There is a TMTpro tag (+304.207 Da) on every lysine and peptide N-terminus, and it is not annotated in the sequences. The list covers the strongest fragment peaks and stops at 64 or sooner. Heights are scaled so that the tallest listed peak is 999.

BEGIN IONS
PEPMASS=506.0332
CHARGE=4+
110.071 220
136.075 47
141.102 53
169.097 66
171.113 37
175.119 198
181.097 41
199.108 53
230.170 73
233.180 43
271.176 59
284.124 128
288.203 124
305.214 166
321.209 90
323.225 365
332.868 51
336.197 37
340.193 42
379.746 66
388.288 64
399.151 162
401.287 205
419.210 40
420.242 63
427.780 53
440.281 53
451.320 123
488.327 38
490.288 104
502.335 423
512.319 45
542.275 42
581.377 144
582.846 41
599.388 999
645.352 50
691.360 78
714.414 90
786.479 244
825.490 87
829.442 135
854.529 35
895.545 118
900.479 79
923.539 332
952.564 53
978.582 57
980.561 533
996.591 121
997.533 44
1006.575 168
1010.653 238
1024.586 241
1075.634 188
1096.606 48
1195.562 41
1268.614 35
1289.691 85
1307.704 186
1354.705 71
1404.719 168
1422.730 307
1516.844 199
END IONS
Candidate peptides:
1. RVPEHTPADDPTLLR 99%
Share of listed intensity explained: 63% | Bond coverage: 11 of 14 | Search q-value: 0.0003 | Organism: Mus musculus | Precursor neutral mass: 2020.104 Da
Peak annotations: y1 175.119; y2 288.203; y3 401.287; y4 502.335; y5 599.388; y6 714.414; y7 829.442; y8 900.479; y9 997.533; b4 786.479; b5 923.539; b6 1024.586; b9 1307.704; b10 1422.730; y2-17 271.176; y5-18 581.377; b6-18 1006.575; b9-18 1289.691; b9-18^2 645.352; b10-18 1404.719; a5 895.545; a6 996.591; internal PA-28 141.102; internal PA 169.097; internal TP-28 171.113; internal TP-18 181.097; internal TP 199.108; internal PAD 284.124; internal PADD 399.151; imm. H 110.071; whole tag 305.214

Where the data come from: Taxonomy: Mus musculus. Experimental condition: strain: C57BL/6J; genotype: wild type; mixed in run: ages 6, 15, 24 and 30 months. Peptides were generated by digestion with trypsin. Mass spectrometer: Orbitrap Fusion Lumos.